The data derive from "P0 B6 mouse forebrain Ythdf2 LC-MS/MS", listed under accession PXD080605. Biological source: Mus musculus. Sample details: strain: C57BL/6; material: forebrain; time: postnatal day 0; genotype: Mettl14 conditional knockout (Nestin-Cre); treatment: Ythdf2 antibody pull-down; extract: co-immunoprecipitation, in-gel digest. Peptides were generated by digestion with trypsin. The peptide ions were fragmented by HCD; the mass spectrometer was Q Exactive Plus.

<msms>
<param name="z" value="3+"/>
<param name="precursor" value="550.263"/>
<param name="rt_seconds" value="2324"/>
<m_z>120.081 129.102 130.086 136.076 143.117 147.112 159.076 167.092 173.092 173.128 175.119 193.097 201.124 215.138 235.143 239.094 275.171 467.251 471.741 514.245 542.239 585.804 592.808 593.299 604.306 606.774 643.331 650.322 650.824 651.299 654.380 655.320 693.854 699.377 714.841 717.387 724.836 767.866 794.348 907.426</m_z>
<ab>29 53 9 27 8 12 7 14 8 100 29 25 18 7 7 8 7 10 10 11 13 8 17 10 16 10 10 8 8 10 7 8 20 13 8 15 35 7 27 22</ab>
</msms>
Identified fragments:
173.128	a2
724.836	y11²⁺
120.081	immonium F
175.119	y1
794.348	y6
907.426	y7
201.124	b2
542.239	FAEH[Carbamidomethyl] internal
471.741	b8²⁺
606.774	y9-H2O²⁺
651.299	y10²⁺
Proposed peptide: TVFAEH[Carbamidomethyl]ISDEC[Carbamidomethyl]KR - low, 45%; or TVFAE[Carbamidomethyl]HISDEC[Carbamidomethyl]KR - very low, 30%
Measured neutral mass: 1647.767 Da